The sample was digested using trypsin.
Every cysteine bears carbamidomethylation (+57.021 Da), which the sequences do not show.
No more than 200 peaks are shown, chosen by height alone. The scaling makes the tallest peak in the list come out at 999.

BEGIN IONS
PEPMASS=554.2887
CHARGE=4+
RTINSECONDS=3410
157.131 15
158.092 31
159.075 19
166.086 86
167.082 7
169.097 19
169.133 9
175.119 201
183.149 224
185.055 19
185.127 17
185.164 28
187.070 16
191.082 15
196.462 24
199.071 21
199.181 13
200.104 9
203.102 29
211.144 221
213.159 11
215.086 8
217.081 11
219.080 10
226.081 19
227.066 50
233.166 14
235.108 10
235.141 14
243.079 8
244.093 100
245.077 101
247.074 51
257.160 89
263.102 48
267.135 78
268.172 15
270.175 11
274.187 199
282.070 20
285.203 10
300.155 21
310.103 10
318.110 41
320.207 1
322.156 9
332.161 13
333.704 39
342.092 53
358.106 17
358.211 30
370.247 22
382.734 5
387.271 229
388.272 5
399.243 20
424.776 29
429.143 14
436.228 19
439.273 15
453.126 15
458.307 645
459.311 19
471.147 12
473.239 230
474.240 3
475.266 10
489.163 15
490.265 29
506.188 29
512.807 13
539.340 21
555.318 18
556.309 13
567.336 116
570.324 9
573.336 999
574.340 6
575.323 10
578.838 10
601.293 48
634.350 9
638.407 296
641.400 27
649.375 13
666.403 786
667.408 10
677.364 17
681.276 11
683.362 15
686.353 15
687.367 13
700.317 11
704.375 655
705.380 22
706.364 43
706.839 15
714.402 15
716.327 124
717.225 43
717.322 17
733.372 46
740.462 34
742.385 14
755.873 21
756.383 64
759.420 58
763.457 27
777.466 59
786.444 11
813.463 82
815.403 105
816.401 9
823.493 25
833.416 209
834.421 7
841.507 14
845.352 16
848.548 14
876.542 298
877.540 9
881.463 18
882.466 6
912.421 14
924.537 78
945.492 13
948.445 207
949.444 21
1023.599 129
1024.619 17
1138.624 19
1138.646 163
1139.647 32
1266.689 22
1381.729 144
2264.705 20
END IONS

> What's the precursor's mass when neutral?
2213.126 Da = 4 × (m/z − 1.00728).

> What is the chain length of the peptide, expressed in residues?
Its length is 19 residues.

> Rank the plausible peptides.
{"KRNPAVPLFDQDEMDAIVR": 0.99}

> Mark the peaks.
175.12 = y1+; 274.19 = y2+; 387.27 = y3+; 458.31 = y4+; 573.34 = y5+; 704.38 = y6+; 833.42 = y7+; 948.45 = y8+; 285.20 = b2+; 399.24 = b3+; 567.34 = b5+; 666.40 = b6+; 333.70 = b6++; 763.46 = b7+; 876.54 = b8+; 1023.60 = b9+; 1138.65 = b10+; 1266.69 = b11+; 1381.73 = b12+; 158.09 = y1-NH3+; 257.16 = y2-NH3+; 370.25 = y3-NH3+; 556.31 = y5-NH3+; 815.40 = y7-H2O+; 649.38 = b6-NH3+; 539.34 = a5+; 638.41 = a6+; 848.55 = a8+; 159.08 = DA-CO internal; 169.10 = PA internal; 183.15 = PL-CO internal; 185.13 = AI internal; 185.16 = IV-CO internal; 187.07 = DA internal; 211.14 = PL internal; 213.16 = IV internal; 217.08 = DE-CO internal; 219.08 = MD-CO internal; 227.07 = DE-H2O internal; 235.11 = FD-CO internal; 244.09 = DQ internal; 245.08 = DE internal; 247.07 = MD internal; 263.10 = FD internal; 300.16 = DAI internal; 318.11 = MDA internal; 358.21 = PLF internal; 473.24 = PLFD internal; 506.19 = FDQD internal; 601.29 = PLFDQ internal; 716.33 = PLFDQD internal; 388.27 = y3+ 13C; 459.31 = y4+ 13C; 474.24 = PLFD internal 13C; 574.34 = y5+ 13C; 667.41 = b6+ 13C; 705.38 = y6+ 13C; 816.40 = y7-H2O+ 13C; 834.42 = y7+ 13C; 877.54 = b8+ 13C; 949.44 = y8+ 13C; 1139.65 = b10+ 13C

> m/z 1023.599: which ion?
At m/z 1023.599 the ion is b9+, which denotes the first 9 residues (KRNPAVPLF), charge 1+.

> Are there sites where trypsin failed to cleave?
2, namely after K1 and R2.

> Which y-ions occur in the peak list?
y1, y2, y3, y4, y5, y6, y7 and y8.